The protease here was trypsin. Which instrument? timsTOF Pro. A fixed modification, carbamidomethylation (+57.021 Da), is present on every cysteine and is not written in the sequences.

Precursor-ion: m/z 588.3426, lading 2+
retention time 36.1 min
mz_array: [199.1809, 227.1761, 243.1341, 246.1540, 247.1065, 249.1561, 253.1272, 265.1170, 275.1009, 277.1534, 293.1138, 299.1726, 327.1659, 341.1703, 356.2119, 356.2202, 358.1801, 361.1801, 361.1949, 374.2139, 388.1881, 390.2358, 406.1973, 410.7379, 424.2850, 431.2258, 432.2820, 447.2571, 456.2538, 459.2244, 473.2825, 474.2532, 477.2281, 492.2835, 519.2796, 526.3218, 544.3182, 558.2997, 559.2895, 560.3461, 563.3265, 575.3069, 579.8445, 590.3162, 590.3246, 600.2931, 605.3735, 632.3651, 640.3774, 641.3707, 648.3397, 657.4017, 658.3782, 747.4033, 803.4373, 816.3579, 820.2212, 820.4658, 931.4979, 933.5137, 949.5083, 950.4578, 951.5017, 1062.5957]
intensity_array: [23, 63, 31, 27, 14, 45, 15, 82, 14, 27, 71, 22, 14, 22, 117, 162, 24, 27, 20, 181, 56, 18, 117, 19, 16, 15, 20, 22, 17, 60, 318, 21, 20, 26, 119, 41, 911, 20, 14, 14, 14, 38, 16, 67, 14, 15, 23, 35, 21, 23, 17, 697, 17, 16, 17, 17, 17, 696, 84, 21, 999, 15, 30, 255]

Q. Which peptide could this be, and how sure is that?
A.
#1 ILEYLAVQAR - 0.99

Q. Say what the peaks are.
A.
mz,ion
246.1540,y2
374.2139,y3
473.2825,y4
544.3182,y5
657.4017,y6
820.4658,y7
410.7379,y7++
949.5083,y8
1062.5957,y9
227.1761,b2
356.2202,b3
519.2796,b4
632.3651,b5
456.2538,y4-NH3
640.3774,y6-NH3
803.4373,y7-NH3
931.4979,y8-H2O
199.1809,a2
243.1341,int LE
265.1170,int EY-CO
275.1009,int EY-H2O
277.1534,int YL
293.1138,int EY
299.1726,int AVQ
388.1881,int LEY-H2O
406.1973,int LEY
447.2571,int YLAV

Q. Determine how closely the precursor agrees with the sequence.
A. The theoretical value, m/z 588.3428, yields a relative error of -0.3 ppm.

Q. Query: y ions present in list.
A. y2, y3, y4, y5, y6, y7, y8 and y9.

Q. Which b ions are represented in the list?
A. b2, b3, b4 and b5.

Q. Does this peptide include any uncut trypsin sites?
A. The peptide contains none.